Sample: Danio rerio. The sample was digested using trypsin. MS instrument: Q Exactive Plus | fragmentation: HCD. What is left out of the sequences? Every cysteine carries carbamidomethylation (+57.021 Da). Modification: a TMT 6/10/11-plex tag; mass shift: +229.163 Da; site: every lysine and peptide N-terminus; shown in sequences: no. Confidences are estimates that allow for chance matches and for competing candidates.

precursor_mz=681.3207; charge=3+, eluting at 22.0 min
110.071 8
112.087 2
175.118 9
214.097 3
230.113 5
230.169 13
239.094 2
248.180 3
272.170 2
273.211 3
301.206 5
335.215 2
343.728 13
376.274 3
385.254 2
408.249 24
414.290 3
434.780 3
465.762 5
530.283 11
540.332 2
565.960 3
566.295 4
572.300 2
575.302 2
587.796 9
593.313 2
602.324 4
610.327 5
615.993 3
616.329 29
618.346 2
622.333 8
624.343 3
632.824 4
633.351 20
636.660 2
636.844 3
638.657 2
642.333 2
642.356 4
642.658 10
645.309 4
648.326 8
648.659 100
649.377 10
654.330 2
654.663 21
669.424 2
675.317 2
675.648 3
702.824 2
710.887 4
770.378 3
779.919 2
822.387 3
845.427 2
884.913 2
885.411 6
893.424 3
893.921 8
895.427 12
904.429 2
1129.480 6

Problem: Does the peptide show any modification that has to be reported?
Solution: Yes, the peptide is modified: phosphorylation on S4.

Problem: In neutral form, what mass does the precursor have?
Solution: Result 2040.940 Da; calc: (m/z − 1.00728) × 3.

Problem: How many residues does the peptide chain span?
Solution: 14 residues.

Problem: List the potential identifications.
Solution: {"ALGS[Phospho]DDDEDEGPKR": "99%"}

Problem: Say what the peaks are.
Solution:
112.087 Imm-R-NH3
175.118 y1
230.169 intact tag
273.211 a1
301.206 b1
335.215 y4-NH3++
343.728 y4++
408.249 y5++
414.290 b2
465.762 y6++
530.283 y7++
540.332 b4-H3PO4
587.796 y8++
645.309 y9++
648.659 precursor-H3PO4+++
669.424 y4-NH3
675.317 precursor-H2O+++
675.648 precursor-NH3+++
702.824 y10++
770.378 b6-H3PO4
822.387 y13-H3PO4++
885.411 b7-H3PO4
1129.480 b9-H3PO4

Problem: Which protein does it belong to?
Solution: Protein IWS1 homolog isoform X1 (iws1, A0A8M1RRH3), residues 272 to 285.

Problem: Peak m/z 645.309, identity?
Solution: Ion y9++ is the peak at m/z 645.309: the last 9 residues (DDEDEGPKR), charge 2+.

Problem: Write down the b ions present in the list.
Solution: b1 and b2.